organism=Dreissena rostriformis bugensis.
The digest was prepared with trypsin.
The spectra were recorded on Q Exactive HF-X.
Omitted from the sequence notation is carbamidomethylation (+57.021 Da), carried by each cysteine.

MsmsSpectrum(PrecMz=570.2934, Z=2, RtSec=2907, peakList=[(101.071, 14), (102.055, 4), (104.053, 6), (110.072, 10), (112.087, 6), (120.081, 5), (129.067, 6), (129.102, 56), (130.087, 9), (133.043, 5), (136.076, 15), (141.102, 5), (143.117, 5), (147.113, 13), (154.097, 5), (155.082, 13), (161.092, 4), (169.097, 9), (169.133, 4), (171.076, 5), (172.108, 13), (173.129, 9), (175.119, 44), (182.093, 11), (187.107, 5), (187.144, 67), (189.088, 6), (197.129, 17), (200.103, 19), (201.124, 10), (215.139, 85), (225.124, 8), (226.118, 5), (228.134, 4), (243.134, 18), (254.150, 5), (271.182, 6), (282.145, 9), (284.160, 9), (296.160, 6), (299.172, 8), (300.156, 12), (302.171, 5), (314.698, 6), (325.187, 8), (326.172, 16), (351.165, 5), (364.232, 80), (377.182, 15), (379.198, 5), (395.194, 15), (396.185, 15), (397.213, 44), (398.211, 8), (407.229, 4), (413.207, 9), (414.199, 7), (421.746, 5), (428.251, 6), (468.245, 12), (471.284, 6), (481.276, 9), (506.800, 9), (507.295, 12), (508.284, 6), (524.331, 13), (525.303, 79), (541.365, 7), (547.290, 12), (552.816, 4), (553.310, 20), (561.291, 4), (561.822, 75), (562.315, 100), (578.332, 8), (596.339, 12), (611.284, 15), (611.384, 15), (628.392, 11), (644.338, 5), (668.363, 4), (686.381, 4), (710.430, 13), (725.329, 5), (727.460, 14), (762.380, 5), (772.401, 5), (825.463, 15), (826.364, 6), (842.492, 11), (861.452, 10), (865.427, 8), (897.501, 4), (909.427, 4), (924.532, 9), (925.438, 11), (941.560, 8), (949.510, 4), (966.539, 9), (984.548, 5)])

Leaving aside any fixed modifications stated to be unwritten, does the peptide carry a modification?
Yes. Modification(s): oxidation on M9.

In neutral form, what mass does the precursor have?
1138.572 Da, i.e. (m/z − 1.00728) × 2.

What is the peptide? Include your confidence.
TIVTNPGYM[+15.9949]K, 98%

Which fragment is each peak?
215.139 = b2, 187.144 = a2, 129.102 = y1-H2O, 197.129 = b2-H2O, 611.284 = y5, 136.076 = imm. Y, 147.113 = y1, 547.290 = y5-CH4SO, 925.438 = y8, 130.087 = y1-NH3, 826.364 = y7, 104.053 = imm. M, 725.329 = y6, 762.380 = y7-CH4SO, 561.291 = p-H2O^2

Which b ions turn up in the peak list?
b2.

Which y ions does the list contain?
y1, y5, y6, y7 and y8.